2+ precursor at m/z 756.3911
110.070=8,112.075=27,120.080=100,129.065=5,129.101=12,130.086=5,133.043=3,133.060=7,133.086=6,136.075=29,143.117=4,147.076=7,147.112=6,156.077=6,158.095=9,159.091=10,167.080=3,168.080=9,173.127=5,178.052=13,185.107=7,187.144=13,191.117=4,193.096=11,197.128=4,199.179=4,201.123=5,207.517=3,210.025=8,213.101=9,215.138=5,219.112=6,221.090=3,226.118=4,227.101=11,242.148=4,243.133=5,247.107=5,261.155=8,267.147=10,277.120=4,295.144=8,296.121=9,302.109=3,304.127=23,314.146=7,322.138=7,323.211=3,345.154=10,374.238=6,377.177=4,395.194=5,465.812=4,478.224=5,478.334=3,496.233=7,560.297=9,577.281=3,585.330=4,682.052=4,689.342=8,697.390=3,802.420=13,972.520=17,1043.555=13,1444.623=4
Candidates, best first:
1. SSFFAGILEGELNK, firm
Mods: none
Formula: C69H106N16O22
Bond coverage: 9 of 13
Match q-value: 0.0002
Neutral mass: 1510.768 Da
Specificity: one end was not made by the enzyme
Order not shown by the fragments: S1-F3, G6-I7, G10-E11
Fragment annotation: 147.112 [y(1)]; 261.155 [y(2)]; 374.238 [y(3)]; 560.297 [y(5)]; 689.342 [y(6)]; 802.420 [y(7)]; 972.520 [y(9)]; 1043.555 [y(10)]; 322.138 [b(3)]; 129.101 [y(1)-H2O]; 130.086 [y(1)-NH3]; 304.127 [b(3)-H2O]; 147.076 [a(2)]; 242.148 [internal-AGI]; 120.080 [Imm-F]

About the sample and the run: Taxonomy: Mus musculus. Recorded for this sample: strain: C57BL/6J; material: testis; time: 8 weeks of age; extract: calmodulin immunoprecipitation eluate. Protein digestion was performed with trypsin. These spectra were measured on Q Exactive HF. Fragment peaks have been charge-reduced to 1+ wherever their charge could be determined.